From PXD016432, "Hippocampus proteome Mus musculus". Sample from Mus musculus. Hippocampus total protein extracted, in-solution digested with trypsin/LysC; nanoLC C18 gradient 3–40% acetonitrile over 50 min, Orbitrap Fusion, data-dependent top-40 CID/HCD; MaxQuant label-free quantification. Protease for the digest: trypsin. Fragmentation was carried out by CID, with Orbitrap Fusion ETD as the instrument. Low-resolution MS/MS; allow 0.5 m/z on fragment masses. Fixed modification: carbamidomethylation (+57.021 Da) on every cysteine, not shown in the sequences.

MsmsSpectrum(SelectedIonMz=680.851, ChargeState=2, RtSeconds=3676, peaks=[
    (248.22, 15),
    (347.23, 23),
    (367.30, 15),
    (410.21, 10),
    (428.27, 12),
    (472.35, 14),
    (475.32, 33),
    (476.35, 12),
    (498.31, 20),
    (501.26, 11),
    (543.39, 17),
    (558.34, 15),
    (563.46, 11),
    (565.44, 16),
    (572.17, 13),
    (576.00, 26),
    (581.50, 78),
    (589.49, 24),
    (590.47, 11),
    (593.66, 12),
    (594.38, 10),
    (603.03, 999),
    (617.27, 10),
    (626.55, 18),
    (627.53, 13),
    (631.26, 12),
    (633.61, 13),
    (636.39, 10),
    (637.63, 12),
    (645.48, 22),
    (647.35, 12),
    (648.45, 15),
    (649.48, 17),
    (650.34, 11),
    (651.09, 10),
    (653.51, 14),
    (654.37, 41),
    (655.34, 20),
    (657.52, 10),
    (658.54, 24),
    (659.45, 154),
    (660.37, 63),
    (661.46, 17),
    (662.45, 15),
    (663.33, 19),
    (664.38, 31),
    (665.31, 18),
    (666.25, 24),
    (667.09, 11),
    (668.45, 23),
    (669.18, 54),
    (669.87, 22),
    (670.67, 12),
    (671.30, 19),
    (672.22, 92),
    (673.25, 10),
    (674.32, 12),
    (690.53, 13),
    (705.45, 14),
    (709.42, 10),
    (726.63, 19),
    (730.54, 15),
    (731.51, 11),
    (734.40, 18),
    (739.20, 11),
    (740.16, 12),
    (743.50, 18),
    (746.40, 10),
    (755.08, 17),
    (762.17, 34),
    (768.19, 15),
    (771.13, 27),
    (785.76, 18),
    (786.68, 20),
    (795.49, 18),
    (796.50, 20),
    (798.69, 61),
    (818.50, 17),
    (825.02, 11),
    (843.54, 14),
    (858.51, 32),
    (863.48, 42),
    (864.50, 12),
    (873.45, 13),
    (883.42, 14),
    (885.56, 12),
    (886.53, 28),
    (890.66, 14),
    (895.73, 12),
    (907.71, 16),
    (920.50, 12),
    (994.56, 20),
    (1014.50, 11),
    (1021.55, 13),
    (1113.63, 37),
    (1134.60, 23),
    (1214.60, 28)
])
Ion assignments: 603.03 is y10++, 672.22 is prec-H2O++, 863.48 is y7, 1113.63 is b9, 475.32 is y4, 858.51 is a7, 886.53 is b7, 1214.60 is b10, 347.23 is y3, 994.56 is y8, 864.50 is y7 isotope, 476.35 is y4 isotope
Best candidate: [Carbamyl]-LPLMECVQVTK [90%]
Formula: C58H101N15O18S2 | Theoretical neutral mass: 1359.6890 Da | Bonds covered: 7 of 10 | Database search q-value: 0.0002 | Observed mass: 1359.687 Da | Stretches of unproven order: P2-L3, E5-V7